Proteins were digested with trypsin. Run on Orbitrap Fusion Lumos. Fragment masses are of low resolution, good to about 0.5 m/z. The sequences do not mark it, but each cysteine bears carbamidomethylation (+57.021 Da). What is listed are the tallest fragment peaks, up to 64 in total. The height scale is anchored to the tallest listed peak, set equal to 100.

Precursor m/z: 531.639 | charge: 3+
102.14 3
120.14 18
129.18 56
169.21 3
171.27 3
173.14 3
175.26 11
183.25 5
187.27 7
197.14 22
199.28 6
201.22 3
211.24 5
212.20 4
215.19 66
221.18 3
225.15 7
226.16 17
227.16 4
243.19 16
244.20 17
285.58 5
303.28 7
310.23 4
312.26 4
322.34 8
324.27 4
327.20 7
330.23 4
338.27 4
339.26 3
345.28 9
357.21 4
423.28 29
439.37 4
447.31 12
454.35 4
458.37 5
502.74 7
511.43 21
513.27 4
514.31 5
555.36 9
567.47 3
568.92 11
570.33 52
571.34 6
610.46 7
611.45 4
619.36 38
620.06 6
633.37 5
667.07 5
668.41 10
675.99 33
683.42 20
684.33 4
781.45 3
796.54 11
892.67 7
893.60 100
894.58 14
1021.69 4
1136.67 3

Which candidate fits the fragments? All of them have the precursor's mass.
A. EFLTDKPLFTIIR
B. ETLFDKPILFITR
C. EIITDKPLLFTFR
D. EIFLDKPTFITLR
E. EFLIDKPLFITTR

Answer: C, EIITDKPLLFTFR.

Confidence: firm, 99%
Peaks accounted for: 102.14 a1, 120.14 imm. F, 175.26 y1, 215.19 a2, 225.15 b2-H2O, 226.16 b2-NH3, 243.19 b2, 322.34 y2, 338.27 b3-H2O, 423.28 y3, 511.43 y8^2+, 555.36 b5-NH3, 568.92 y9^2+, 570.33 y4, 571.34 y4 iso1, 619.36 y10^2+, 675.99 y11^2+, 683.42 y5, 684.33 y5 iso1, 796.54 y6, 893.60 y7, 894.58 y7 iso1, 1021.69 y8, 1136.67 y9